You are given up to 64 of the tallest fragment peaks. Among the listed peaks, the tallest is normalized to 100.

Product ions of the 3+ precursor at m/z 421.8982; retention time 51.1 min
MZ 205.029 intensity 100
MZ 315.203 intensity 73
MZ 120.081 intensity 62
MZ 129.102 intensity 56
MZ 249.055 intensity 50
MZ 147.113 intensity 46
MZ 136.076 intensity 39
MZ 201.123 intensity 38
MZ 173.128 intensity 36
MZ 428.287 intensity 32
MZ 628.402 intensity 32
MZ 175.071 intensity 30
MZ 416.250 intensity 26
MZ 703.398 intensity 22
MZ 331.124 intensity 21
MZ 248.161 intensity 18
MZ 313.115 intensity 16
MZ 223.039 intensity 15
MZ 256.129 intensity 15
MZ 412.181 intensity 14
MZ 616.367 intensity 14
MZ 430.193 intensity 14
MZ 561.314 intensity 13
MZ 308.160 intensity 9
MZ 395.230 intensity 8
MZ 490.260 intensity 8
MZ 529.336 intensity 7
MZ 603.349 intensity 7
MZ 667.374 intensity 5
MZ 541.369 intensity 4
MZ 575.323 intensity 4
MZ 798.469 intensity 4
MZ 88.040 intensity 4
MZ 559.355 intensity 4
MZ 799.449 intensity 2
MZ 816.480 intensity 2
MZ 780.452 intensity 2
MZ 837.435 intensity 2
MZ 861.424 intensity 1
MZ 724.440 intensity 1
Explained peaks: 147.11 = y1 +K, 315.20 = y3 +PA, 416.25 = y4 +T, 529.34 = y5 +L, 616.37 = y6 +S, 703.40 = y7 +S, 816.48 = y8 +L, 175.07 = b2 +SS, 129.10 = y1-H2O, 201.12 = y2-NH3, 798.47 = y8-H2O, 799.45 = y8-NH3, 331.12 = b4-H2O, 430.19 = b5-H2O
Rank 1: SSSSVLSSLTPAK
ID confidence: 99%
Modifications: none; Elemental formula: C53H94N14O21; Calculated monoisotopic mass: 1262.6718 Da; Mass error: +0.8 ppm; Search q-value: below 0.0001; From protein: Metastasis-associated protein MTA1 (Mta1, Q8K4B0); Position in protein: 555-567; Measured neutral mass: 1262.673 Da

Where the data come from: Species of origin: Mus musculus. Recorded for this sample: material: nuclear extract; extract: GFP-trap immunoprecipitate. Digestion: trypsin. Spectra from Q Exactive HF-X, fragmentation method HCD.